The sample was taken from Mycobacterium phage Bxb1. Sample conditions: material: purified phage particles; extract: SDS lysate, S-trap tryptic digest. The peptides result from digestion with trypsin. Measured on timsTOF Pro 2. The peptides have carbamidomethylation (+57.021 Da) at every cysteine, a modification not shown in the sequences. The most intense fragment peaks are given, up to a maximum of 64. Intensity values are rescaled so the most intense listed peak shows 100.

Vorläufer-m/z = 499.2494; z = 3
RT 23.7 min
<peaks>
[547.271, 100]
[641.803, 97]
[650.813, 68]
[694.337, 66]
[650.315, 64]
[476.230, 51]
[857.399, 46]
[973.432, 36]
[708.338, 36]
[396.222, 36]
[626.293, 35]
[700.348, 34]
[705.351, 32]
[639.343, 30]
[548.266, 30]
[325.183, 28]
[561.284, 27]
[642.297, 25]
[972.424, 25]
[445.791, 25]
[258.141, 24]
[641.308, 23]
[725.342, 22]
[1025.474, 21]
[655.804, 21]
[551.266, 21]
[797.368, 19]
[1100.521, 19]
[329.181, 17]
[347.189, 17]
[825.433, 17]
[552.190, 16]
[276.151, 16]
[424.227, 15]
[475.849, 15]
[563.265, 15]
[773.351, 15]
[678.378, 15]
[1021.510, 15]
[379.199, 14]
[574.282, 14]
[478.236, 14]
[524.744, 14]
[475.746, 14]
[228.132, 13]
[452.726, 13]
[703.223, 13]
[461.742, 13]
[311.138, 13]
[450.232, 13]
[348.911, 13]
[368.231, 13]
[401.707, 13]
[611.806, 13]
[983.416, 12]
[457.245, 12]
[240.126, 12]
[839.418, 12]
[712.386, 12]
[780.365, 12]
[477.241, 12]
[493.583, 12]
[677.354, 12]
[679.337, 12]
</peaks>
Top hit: PVQAKDYFAEAEK (confidence 99%)
Calculated monoisotopic mass: 1494.7355 Da
Intensity explained: 50%
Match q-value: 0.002
Protein match: Major capsid protein (14, Q9B0A7)
Precursor neutral mass: 1494.726 Da
Specificity: one end was not made by the enzyme
Stretches of unproven order: P1-V2, E12-K13
Fragment assignments: {"y2+": 276.151, "y3+": 347.189, "y4+": 476.230, "y5+": 547.271, "y6+": 694.337, "y7+": 857.399, "y8+": 972.424, "y9+": 1100.521, "y11++": 650.315, "b3+": 325.183, "b4+": 396.222, "b6+": 639.343, "b7++": 401.707, "y2-H2O+": 258.141, "y3-H2O+": 329.181, "y11-H2O++": 641.308, "y11-NH3++": 641.803, "b4-NH3+": 379.199, "int. VQ": 228.132, "int. YF": 311.138, "y11++ M+1": 650.813}